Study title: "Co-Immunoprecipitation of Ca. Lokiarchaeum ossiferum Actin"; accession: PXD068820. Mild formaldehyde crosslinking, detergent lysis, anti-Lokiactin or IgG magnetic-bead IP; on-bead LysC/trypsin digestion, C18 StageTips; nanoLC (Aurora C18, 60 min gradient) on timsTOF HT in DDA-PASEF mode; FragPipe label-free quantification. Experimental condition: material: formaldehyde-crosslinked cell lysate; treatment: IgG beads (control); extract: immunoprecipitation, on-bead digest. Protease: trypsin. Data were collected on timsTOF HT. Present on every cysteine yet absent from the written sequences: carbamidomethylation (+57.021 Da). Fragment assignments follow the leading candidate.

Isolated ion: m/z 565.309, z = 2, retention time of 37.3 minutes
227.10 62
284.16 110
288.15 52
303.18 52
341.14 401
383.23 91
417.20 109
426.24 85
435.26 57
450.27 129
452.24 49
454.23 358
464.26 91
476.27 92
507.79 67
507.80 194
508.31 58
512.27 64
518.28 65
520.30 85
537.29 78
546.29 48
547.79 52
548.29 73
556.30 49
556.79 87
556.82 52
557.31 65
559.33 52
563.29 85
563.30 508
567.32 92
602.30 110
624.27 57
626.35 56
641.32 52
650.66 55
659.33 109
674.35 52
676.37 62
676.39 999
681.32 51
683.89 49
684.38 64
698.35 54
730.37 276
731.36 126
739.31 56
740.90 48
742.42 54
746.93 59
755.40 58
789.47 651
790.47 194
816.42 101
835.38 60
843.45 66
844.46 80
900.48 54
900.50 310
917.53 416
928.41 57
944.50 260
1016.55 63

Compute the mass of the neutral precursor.
Evaluating 2 × (m/z − 1.00728) gives 1128.603 Da.

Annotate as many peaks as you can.
- 476.27: y(4)
- 563.30: y(5)
- 676.39: y(6)
- 789.47: y(7)
- 917.53: y(8)
- 507.80: y(9)++
- 341.14: b(3)
- 454.23: b(4)
- 567.32: b(5)
- 755.40: b(7)
- 900.50: y(8)-NH3
- 450.27: y(8)-H2O++
- 426.24: a(4)
- 556.30: prec-H2O++
- 556.79: prec-NH3++
- 417.20: internal-LSTD

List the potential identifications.
DPQILSTDIK (near certain, 99%)

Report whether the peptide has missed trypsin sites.
No.

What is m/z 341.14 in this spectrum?
m/z 341.14, ion b(3), the first 3 residues (DPQ), charge 1+.

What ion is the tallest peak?
m/z 676.39 = y(6); the last 6 residues (LSTDIK), charge 1+.